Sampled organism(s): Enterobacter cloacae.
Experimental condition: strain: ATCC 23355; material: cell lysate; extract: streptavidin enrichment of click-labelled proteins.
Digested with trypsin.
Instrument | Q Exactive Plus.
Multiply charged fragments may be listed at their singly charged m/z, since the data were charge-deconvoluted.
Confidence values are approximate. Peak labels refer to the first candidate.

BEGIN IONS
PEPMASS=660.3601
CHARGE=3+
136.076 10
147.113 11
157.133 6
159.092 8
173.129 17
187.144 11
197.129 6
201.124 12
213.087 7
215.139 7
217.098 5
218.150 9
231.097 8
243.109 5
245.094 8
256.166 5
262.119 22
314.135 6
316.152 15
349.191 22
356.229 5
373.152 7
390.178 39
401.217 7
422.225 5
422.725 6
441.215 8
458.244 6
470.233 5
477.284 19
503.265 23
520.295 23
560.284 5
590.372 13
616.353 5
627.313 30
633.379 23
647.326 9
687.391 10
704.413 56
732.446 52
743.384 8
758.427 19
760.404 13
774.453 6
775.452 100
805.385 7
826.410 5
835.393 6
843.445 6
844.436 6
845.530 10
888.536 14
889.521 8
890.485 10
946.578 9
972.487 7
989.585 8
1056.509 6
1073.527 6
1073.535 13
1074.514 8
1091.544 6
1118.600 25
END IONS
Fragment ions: {"y1 +K": 147.11, "y2 +A": 218.15, "y3 +M": 349.19, "y4 +K[Carbamyl]": 520.30, "y5 +I": 633.38, "y6 +A": 704.41, "y7 +A": 775.45, "y8 +L": 888.54, "y9 +T": 989.59, "b2 +FN": 262.12, "b3 +Q": 390.18, "b4 +I": 503.27, "b5 +G": 560.28, "b7 +SL": 760.40, "b10 +TET": 1091.54, "y2-NH3": 201.12, "y5-NH3": 616.35, "y6-NH3": 687.39, "y7-NH3": 758.43, "b2-NH3": 245.09, "b3-NH3": 373.15, "b7-NH3": 743.38, "b8-H2O": 843.45, "b9-H2O": 972.49, "b10-H2O": 1073.53, "b10-NH3": 1074.51, "int LT-CO": 187.14, "int LT-H2O": 197.13, "int TE-H2O": 213.09, "int LT": 215.14, "int TE": 231.10, "int NQ": 243.11, "int LAA": 256.17, "int AIK[Carbamyl]": 356.23}
First choice: FNQIGSLTETLAAIK[Carbamyl]MAK - 90%
Modified residues: carbamylation on K15 | Precursor error: +1.4 ppm | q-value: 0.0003 | Neutral mass: 1978.058 Da | Residues whose order the peaks leave open: F1-N2, S6-L7, T8-E9